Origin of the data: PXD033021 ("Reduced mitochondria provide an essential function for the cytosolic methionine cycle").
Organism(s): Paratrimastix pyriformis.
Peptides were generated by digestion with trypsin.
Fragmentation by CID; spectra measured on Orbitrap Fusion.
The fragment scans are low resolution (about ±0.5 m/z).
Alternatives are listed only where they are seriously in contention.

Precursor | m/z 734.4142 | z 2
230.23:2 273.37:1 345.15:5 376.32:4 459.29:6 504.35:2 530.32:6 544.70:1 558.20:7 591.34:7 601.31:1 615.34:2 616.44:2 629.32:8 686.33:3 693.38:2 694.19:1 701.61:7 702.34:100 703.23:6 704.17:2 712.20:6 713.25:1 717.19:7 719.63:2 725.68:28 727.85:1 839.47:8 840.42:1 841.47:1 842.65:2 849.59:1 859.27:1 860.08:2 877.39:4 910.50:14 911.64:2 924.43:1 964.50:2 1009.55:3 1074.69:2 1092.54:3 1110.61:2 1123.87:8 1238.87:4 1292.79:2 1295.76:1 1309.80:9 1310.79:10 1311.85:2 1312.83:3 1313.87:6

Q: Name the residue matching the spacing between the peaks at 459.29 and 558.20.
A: Spacing 98.91 -> valine (V), residue mass 99.07.

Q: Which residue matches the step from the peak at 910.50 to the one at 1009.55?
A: A residue mass of 99.07, that of valine (V), matches the observed gap of 99.05.

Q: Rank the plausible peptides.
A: (tmt)-DNVATFSQK(tmt)
ID confidence: very high, 99%

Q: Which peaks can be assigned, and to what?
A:
* 702.34 = a5
* 725.68 = parent-H2O^2
* 910.50 = y6
* 629.32 = b4
* 839.47 = y5
* 591.34 = y3
* 558.20 = b3
* 530.32 = a3
* 459.29 = b2
* 345.15 = b1
* 376.32 = y1
* 877.39 = b6
* 1092.54 = b8
* 1009.55 = y7
* 504.35 = y2
* 964.50 = b7
* 911.64 = y6 iso1
* 840.42 = y5 iso1

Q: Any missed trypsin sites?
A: Zero missed sites.

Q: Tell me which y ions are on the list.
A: y1, y2, y3, y5, y6 and y7.

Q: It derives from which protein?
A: O-Glycosyl hydrolase family 30 (PAPYR_7898, A0ABQ8UEG7), residues 269 to 277.